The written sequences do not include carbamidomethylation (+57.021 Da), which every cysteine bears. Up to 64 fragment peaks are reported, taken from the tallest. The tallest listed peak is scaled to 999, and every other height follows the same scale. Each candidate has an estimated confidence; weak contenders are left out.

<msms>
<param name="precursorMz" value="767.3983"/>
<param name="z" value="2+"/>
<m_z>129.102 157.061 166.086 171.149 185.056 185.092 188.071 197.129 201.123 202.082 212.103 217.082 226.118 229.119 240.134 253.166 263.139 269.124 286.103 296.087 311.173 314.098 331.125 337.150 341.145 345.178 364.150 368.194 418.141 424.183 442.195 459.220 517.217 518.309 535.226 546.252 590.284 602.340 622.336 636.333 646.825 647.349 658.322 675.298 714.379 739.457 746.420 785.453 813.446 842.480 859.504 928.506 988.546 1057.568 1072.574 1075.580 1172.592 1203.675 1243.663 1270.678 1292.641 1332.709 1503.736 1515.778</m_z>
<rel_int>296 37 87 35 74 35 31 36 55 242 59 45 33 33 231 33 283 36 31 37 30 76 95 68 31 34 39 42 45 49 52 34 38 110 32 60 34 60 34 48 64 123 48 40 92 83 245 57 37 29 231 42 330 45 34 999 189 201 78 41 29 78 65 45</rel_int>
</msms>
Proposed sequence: SNEKSEIVERVPF [99%]
Share of listed intensity explained: 66% | Bonds covered: 11 of 12 | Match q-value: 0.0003 | Protein: VWFD domain-containing protein (CELE_F58D2.2, Q9XVM2) | Species: Caenorhabditis elegans
What each peak is:
ion	m/z
y1	166.086
b2-NH3	185.056
internal-VP	197.129
internal-VE-CO	201.123
b2	202.082
internal-SE	217.082
internal-VE	229.119
y2	263.139
b3-NH3	314.098
b3	331.125
internal-EKS	345.178
b4-NH3	442.195
b4	459.220
y4	518.309
b5	546.252
y10 2+	602.340
b11 2+	636.333
y5	647.349
b6	675.298
y6	746.420
y7-NH3	842.480
y7	859.504
y8	988.546
y9-H2O	1057.568
y9	1075.580
b10	1172.592
y10	1203.675
y11	1332.709

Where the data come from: The biological source of the sample is Caenorhabditis elegans. The sample: strain: syp-4::ha(ie29); gfp::cosa-1(meIs8); genotype: HA-tagged SYP-4, GFP-tagged COSA-1; material: meiotic nuclei from germline; time: young adult (48 hours after L1); medium: peptone-enriched nematode growth medium with E. coli OP50; treatment: bait: anti-HA antibody (SYP-4::HA); extract: anti-HA immunoprecipitation, in-gel digestion. The proteins were cleaved with chymotrypsin.